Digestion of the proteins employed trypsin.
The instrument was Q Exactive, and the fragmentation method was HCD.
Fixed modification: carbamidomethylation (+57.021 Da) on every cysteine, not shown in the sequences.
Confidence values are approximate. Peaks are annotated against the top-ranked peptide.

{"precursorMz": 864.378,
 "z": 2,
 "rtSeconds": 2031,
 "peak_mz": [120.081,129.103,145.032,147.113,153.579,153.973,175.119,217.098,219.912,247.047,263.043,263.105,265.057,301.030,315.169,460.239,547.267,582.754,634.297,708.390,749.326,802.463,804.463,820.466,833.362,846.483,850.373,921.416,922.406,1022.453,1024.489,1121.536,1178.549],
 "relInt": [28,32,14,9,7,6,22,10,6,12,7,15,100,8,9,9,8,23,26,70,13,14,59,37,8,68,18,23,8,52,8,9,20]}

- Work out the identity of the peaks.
  120.081  immonium F
175.119  y1
263.105  b2
315.169  internal GTGV
460.239  y4
547.267  y5
634.297  y6
749.326  y7
833.362  y8-NH3
850.373  y8
921.416  y9
1022.453  y10
1121.536  y11
1178.549  y12

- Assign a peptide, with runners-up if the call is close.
  #1 FDEGTGVTATDSSGNNR (99%)